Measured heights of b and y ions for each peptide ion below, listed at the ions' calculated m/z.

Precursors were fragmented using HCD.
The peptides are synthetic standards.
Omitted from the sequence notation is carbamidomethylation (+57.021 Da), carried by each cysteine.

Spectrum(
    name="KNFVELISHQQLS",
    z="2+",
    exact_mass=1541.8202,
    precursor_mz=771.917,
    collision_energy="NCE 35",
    mass_to_charge=[106.050, 110.071, 243.145, 347.193, 390.214, 475.251, 489.282, 534.795, 598.825, 612.310, 618.325, 662.854, 699.342, 719.396, 731.409, 812.426, 844.493, 925.510, 931.525, 1054.553, 1068.584, 1153.621, 1196.642, 1300.690, 1414.733],
    intensity=[18, 100, 67, 11, 49, 15, 44, 35, 76, 48, 23, 54, 48, 11, 33, 13, 30, 15, 27, 16, 30, 10, 22, 8, 2],
    label=["y1", "immonium H", "b2", "y3", "b3", "y4", "b4", "b9++", "b10++", "y5", "b5", "b11++", "y6", "b12++", "b6", "y7", "b7", "y8", "b8", "y9", "b9", "y10", "b10", "y11", "y12"]
)

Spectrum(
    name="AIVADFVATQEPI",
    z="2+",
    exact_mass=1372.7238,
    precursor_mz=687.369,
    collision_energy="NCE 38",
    mass_to_charge=[132.102, 185.128, 229.155, 284.197, 355.234, 470.261, 617.329, 716.398, 787.435],
    intensity=[8, 19, 100, 12, 3, 5, 8, 3, 1],
    label=["y1", "b2", "y2", "b3", "b4", "b5", "b6", "b7", "b8"]
)

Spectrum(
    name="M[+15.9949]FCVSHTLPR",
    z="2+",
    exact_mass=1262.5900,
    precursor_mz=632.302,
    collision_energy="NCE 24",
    mass_to_charge=[175.119, 272.172, 295.111, 385.256, 455.142, 485.250, 486.303, 710.394, 809.463, 969.493, 992.433],
    intensity=[15, 77, 43, 21, 46, 22, 44, 100, 25, 78, 64],
    label=["y1", "y2", "b2", "y3", "b3", "y8++", "y4", "y6", "y7", "y8", "b8"]
)

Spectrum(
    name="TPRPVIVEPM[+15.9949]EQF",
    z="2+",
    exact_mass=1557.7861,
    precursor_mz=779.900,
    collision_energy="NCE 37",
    mass_to_charge=[166.086, 199.108, 294.145, 332.711, 355.209, 382.245, 423.187, 446.766, 495.293, 551.330, 568.810, 570.223, 664.414, 667.276, 763.482, 892.525, 989.578, 1136.613, 1265.656],
    intensity=[12, 1, 6, 2, 13, 3, 2, 3, 2, 10, 1, 1, 27, 10, 29, 100, 2, 3, 3],
    label=["y1", "b2", "y2", "b6++", "b3", "b7++", "y3", "b8++", "b9++", "b5", "b10++", "y4", "b6", "y5", "b7", "b8", "b9", "b10", "b11"]
)

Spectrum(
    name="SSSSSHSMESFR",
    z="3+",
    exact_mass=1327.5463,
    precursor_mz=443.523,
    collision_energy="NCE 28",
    mass_to_charge=[175.071, 175.119, 409.219, 447.200, 490.716, 534.232, 538.262, 577.748, 621.264, 669.302, 756.334, 893.393, 980.425],
    intensity=[21, 14, 7, 17, 13, 23, 8, 100, 32, 7, 23, 2, 2],
    label=["b2", "y1", "y3", "y7++", "y8++", "y9++", "y4", "y10++", "y11++", "y5", "y6", "y7", "y8"]
)

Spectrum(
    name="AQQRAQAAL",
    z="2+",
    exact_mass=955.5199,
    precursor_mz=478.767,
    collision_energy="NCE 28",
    mass_to_charge=[132.102, 200.103, 203.139, 274.176, 278.154, 342.183, 377.701, 413.220, 484.263, 555.300, 629.373, 683.358, 754.395, 757.432, 825.433],
    intensity=[54, 38, 51, 6, 6, 45, 81, 23, 12, 27, 12, 57, 100, 65, 68],
    label=["y1", "b2", "y2", "y3", "b5++", "b6++", "b7++", "b8++", "b4", "b5", "y6", "b6", "b7", "y7", "b8"]
)

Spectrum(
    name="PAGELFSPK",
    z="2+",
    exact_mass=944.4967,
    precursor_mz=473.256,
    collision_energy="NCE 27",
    mass_to_charge=[147.113, 169.097, 226.119, 244.166, 331.198, 355.161, 468.245, 478.266, 591.350, 615.314, 702.346, 720.393, 777.414, 799.398, 848.451],
    intensity=[3, 38, 6, 29, 15, 11, 6, 8, 15, 4, 7, 5, 100, 1, 95],
    label=["y1", "b2", "b3", "y2", "y3", "b4", "b5", "y4", "y5", "b6", "b7", "y6", "y7", "b8", "y8"]
)

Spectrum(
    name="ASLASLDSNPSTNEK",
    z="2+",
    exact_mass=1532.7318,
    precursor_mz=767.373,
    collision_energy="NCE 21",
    mass_to_charge=[147.113, 159.076, 272.160, 276.155, 343.198, 390.198, 430.230, 491.246, 543.314, 552.762, 578.278, 596.278, 631.797, 658.341, 675.331, 688.339, 731.855, 745.373, 789.374, 859.416, 876.406, 956.468, 991.433, 1043.500, 1104.517, 1144.548, 1191.549, 1258.591, 1262.586, 1375.670, 1387.634],
    intensity=[7, 4, 36, 9, 53, 14, 20, 9, 21, 1, 7, 5, 20, 26, 100, 36, 6, 13, 29, 29, 42, 2, 93, 3, 39, 3, 80, 3, 26, 2, 5],
    label=["y1", "b2", "b3", "y2", "b4", "y3", "b5", "y4", "b6", "y10++", "y5", "y11++", "y12++", "b7", "y6", "y13++", "y14++", "b8", "y7", "b9", "y8", "b10", "y9", "b11", "y10", "b12", "y11", "b13", "y12", "y13", "b14"]
)

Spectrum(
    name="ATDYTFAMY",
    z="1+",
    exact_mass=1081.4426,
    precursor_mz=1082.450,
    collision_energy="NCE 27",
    mass_to_charge=[288.119, 313.122, 451.182, 552.230, 699.298, 770.336, 901.376],
    intensity=[28, 38, 21, 46, 52, 100, 23],
    label=["b3", "y2", "b4", "b5", "b6", "b7", "b8"]
)

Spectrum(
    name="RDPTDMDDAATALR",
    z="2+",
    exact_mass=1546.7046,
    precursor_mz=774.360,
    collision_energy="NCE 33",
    mass_to_charge=[175.119, 272.135, 288.203, 359.240, 460.288, 470.236, 473.682, 509.201, 531.325, 544.719, 585.263, 595.243, 602.362, 638.796, 717.389, 831.330, 946.357, 963.456, 1017.394, 1078.483, 1088.431, 1179.531, 1189.479, 1260.516, 1276.584, 1373.600, 1391.611],
    intensity=[73, 100, 4, 3, 4, 3, 4, 10, 4, 3, 67, 5, 68, 5, 35, 26, 42, 58, 8, 6, 7, 3, 4, 7, 64, 12, 8],
    label=["y1", "b2", "y2", "y3", "y4", "b4", "b8++", "b9++", "y5", "b10++", "b5", "b11++", "y6", "y12++", "y7", "b7", "b8", "y9", "b9", "y10", "b10", "y11", "b11", "b12", "y12", "b13", "y13"]
)

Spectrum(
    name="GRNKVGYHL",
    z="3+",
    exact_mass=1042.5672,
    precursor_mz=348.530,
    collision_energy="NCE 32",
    mass_to_charge=[132.102, 214.130, 228.638, 269.161, 278.172, 306.682, 328.173, 388.214, 432.224, 456.268, 456.744, 489.246, 555.336, 588.314, 612.358, 775.421],
    intensity=[13, 32, 1, 100, 17, 3, 30, 2, 7, 84, 10, 37, 3, 7, 5, 4],
    label=["y1", "b2", "b4++", "y2", "b5++", "b6++", "b3", "b7++", "y3", "b4", "b8++", "y4", "b5", "y5", "b6", "b7"]
)